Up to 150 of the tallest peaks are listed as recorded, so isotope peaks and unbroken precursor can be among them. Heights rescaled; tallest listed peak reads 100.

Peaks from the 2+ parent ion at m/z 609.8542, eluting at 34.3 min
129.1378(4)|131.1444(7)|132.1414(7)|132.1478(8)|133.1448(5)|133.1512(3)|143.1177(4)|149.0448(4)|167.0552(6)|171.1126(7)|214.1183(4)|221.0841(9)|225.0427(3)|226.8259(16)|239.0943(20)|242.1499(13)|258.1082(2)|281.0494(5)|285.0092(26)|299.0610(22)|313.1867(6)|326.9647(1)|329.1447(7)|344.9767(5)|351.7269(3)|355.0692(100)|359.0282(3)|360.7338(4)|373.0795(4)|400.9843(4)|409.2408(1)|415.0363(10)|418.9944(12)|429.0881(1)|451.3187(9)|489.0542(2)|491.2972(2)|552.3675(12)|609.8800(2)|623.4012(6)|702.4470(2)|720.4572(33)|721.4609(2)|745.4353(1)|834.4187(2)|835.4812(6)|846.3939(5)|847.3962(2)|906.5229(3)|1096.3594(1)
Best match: AVAAADPATK[TMTpro], firm
Explained intensity: 36% | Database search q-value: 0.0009 | Measured neutral mass: 1217.694 Da | Residues whose order the peaks leave open: A1-V2
Matched peaks: 451.3187 (y1 +K[TMTpro]); 552.3675 (y2 +T); 623.4012 (y3 +A); 720.4572 (y4 +P); 835.4812 (y5 +D); 906.5229 (y6 +A); 171.1126 (b2 +AV); 242.1499 (b3 +A); 313.1867 (b4 +A); 702.4470 (y4-H2O); 409.2408 (y5-H2O++); 143.1177 (a2); 214.1183 (int. AAA); 258.1082 (int. AAD); 329.1447 (int. AAAD); 129.1378 (tag reporter); 131.1444 (tag reporter); 132.1414 (tag reporter); 132.1478 (tag reporter); 133.1448 (tag reporter); 133.1512 (tag reporter); 721.4609 (y4 M+1)

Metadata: Enzyme: trypsin. The instrument used was Orbitrap Fusion Lumos.